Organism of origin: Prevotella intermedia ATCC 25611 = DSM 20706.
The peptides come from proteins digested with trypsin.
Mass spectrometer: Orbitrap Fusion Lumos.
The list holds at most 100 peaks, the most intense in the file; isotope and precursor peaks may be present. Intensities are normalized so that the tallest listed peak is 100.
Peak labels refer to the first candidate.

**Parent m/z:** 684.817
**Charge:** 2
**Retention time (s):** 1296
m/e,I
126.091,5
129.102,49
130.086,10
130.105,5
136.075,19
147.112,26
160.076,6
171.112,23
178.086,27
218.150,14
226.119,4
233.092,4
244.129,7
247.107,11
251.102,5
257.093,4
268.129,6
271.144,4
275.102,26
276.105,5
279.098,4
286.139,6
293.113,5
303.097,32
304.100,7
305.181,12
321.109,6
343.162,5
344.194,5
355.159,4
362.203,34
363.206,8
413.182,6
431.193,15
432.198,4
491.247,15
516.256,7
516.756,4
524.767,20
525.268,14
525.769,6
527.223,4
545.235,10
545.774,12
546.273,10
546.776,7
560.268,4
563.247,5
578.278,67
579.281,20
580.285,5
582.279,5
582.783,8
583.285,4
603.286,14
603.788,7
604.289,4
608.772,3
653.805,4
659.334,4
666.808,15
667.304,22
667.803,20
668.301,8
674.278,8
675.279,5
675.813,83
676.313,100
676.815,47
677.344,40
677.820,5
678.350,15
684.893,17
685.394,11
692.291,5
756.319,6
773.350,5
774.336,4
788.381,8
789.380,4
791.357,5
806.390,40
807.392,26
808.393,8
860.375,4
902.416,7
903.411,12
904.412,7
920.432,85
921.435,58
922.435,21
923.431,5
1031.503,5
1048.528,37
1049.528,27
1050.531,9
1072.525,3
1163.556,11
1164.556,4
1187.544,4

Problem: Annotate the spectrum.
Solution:
y1 +K 147.112
y2 +A 218.150
y3 +S 305.181
y4 +G 362.203
y5 +E 491.247
y6 +S 578.278
y7 +V 677.344
y8 +E 806.390
y9 +N 920.432
y10 +K 1048.528
y10++ 524.767
y11 +D 1163.556
y11++ 582.279
b2 +(+42.01)-YD 321.109
b4 +KN 563.247
b5 +E 692.291
b6 +V 791.357
y1-H2O 129.102
y1-NH3 130.086
y4-H2O 344.194
y6-H2O 560.268
y7-H2O 659.334
y8-H2O 788.381
y9-H2O 902.416
y9-NH3 903.411
y10-NH3 1031.503
y10-NH3++ 516.256
b2-H2O 303.097
b3-H2O 431.193
b4-H2O 545.235
b5-H2O 674.278
b6-H2O 773.350
b6-NH3 774.336
b7-H2O 860.375
a1 178.086
a2 293.113
p-H2O++ 675.813
int. DK 244.129
int. NEV 343.162
imm Y 136.075
y1-H2O isotope 130.105
b2-H2O isotope 304.100
y4 isotope 363.206
b3-H2O isotope 432.198
y10-NH3++ isotope 516.756
y10++ isotope 525.268
y10++ 2nd isotope 525.769
y6 isotope 579.281
y6 2nd isotope 580.285
y11++ isotope 582.783
y11++ 2nd isotope 583.285
b5-H2O isotope 675.279
p-H2O++ isotope 676.313
p-H2O++ 2nd isotope 676.815
y7 isotope 678.350
y8-H2O isotope 789.380
y8 isotope 807.392
y8 2nd isotope 808.393
y9-NH3 isotope 904.412
y9 isotope 921.435
y9 2nd isotope 922.435
y9 3rd isotope 923.431
y10 isotope 1049.528
y10 2nd isotope 1050.531
y11 isotope 1164.556

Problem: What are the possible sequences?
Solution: (+42.01)-YDKNEVSEGSAK (confidence 0.85)

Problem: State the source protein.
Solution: PorT family protein (CUC04_04365, A0A2G9IFZ3), residues 161 to 172.

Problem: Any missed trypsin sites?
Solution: Uncut after K3; total 1.

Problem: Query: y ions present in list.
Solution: y1, y2, y3, y4, y5, y6, y7, y8, y9, y10 and y11.

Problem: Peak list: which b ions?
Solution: b2, b4, b5 and b6.